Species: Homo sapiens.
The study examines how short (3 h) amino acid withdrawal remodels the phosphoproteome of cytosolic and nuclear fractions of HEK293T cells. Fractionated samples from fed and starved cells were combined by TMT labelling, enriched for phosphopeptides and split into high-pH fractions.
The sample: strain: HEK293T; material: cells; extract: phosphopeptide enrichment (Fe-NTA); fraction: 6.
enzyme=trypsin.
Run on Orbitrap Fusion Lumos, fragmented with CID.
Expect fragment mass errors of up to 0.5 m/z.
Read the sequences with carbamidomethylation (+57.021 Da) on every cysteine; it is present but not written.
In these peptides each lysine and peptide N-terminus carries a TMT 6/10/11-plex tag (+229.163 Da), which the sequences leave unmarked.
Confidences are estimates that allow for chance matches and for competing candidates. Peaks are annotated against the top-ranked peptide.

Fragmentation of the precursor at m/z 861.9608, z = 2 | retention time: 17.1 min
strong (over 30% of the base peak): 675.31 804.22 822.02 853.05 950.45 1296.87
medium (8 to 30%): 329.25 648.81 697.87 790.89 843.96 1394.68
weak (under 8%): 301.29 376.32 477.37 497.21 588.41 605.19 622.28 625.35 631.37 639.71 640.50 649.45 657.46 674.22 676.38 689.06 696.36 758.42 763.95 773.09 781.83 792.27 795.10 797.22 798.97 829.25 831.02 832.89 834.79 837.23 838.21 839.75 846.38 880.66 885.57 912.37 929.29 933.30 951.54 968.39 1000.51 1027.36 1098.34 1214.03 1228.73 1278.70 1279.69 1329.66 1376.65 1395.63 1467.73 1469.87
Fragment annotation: 376.32 = y1 +K, 477.37 = y2 +T, 675.31 = y4 +PT, 1027.36 = y7 +NGT[Phospho], 1394.68 = y11, 697.87 = y11++, 329.25 = b1 +V, 497.21 = b3 +PA, 625.35 = b4 +Q, 696.36 = b5 +A, 657.46 = y4-H2O, 758.42 = y5-H3PO4, 1000.51 = y8-H3PO4, 1279.69 = y10-H2O, 1296.87 = y11-H3PO4, 1376.65 = y11-H2O, 648.81 = y11-H3PO4++, 950.45 = b8-H3PO4, 1228.73 = b10-H2O, 1329.66 = b11-H2O, 301.29 = a1, 853.05 = p-H2O++, 676.38 = y4 isotope, 951.54 = b8-H3PO4 isotope, 1395.63 = y11 isotope
Shortlist:
* VPAQANGT[Phospho]PTTK 90%
* VPAQANGTPT[Phospho]TK 5%
Precursor mass error: -2.8 ppm; Intensity explained: 66%; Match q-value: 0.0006; Residues whose order the peaks leave open: P2-A3, N6-T8, P9-T10